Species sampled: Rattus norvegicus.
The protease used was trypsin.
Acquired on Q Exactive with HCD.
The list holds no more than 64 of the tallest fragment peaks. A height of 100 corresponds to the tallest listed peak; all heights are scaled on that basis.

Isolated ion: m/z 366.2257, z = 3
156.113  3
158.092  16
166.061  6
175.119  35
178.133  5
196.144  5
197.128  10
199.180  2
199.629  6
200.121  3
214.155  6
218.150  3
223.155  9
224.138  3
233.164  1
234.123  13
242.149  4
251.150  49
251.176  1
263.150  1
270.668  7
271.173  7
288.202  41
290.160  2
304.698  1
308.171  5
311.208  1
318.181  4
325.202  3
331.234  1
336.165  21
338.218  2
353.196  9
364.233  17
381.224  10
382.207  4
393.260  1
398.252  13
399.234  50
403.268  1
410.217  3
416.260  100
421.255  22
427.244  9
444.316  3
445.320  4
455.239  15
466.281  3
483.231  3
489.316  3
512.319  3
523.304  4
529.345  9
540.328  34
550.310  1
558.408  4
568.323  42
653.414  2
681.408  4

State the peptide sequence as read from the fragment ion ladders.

The precursor is at m/z 366.2257, its charge is 3+, and its neutral mass is 1095.655 Da.

Beginning at water plus a proton (19.018), read the y ions from the C-terminus:
y1 175.119: +156.101 = R
y2 288.202: +113.083 = L/I
y3 416.260: +128.058 = Q
y4 529.345: +113.085 = L/I
Mass difference, last y ion to MH+: 567.32 = a stretch of undetermined residues

b series, N-terminal residue first, counted from a proton (1.007):
b2 251.150: +250.143 = a gap, perhaps H + L/I
b3 364.233: +113.083 = L/I
b4 421.255: +57.022 = G
b5 568.323: +147.068 = F
b6 681.408: +113.085 = L/I
What remains between the final b ion and the whole peptide (MH+, less water)? 397.24 = a stretch of undetermined residues

Sequence with mass gaps: {250.143}LGFLQLR. I and L are not distinguished.

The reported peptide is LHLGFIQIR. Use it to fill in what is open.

LH weighs 250.143, for the gap of 250.143.
The peptide's calculated mass is 1095.655 Da.

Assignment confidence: 99%
Peak assignments: y1 175.119; y2 288.202; y3 416.260; y4 529.345; b2 251.150; b3 364.233; b4 421.255; b5 568.323; b6 681.408; y1-NH3 158.092; y2-NH3 271.173; y3-H2O 398.252; y3-NH3 399.234; y3-NH3++ 200.121; y4-NH3 512.319; b5-H2O 550.310; a2 223.155; a4 393.260; a5 540.328; a6 653.414; int. IQ-CO 214.155; int. IQ 242.149; int. HLG 308.171; int. LGF 318.181; int. HLGF 455.239